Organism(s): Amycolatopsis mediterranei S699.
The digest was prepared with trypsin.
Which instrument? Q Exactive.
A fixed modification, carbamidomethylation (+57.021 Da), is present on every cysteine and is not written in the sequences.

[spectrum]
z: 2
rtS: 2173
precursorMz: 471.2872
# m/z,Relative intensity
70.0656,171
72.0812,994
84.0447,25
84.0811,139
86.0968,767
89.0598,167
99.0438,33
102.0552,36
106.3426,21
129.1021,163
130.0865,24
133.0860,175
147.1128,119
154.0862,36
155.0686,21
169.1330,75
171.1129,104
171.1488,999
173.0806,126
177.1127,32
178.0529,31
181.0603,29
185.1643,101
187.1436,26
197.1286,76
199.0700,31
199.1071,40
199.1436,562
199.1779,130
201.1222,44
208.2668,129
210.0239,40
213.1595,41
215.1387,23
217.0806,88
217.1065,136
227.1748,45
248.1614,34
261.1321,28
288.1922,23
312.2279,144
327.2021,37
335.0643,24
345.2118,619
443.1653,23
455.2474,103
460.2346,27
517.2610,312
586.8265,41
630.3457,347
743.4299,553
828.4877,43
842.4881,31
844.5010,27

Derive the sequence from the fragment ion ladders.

The 2+ precursor at m/z 471.2872 corresponds to a neutral mass of 940.560 Da.

y ions: C-terminus first, starting mass water plus a proton (19.018):
y1 147.1128: +128.0950 = K
y2 248.1614: +101.0486 = T
y3 345.2118: +97.0504 = P
y4 460.2346: +115.0228 = D
y5 517.2610: +57.0264 = G
y6 630.3457: +113.0847 = L/I
y7 743.4299: +113.0842 = L/I
Remainder from the last y ion to MH+: 198.14 = a mass that would fit V + V

Here is the b series, read from the N-terminus and starting from a proton (1.007):
b2 199.1436: +198.1363 = a mass that would fit V + V
b3 312.2279: +113.0843 = L/I

These singly charged ions give only part of the sequence: [gap 198.1363]LLGDPTK. L is written for L/I.

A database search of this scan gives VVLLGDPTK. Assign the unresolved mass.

198.1363 = VV (calculated 198.137)
The peptide's calculated mass is 940.559 Da.

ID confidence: very high, 99%
Peak assignments: y1+ 147.1128; y2+ 248.1614; y3+ 345.2118; y4+ 460.2346; y5+ 517.2610; y6+ 630.3457; y7+ 743.4299; b2+ 199.1436; b3+ 312.2279; y1-H2O+ 129.1021; y1-NH3+ 130.0865; y3-H2O+ 327.2021; a2+ 171.1488; internal LG 171.1129; internal VL-CO 185.1643; internal PT 199.1071; internal VL 213.1595; internal LL 227.1748; imm P 70.0656; imm V 72.0812; imm K-NH3 84.0811; imm L/I 86.0968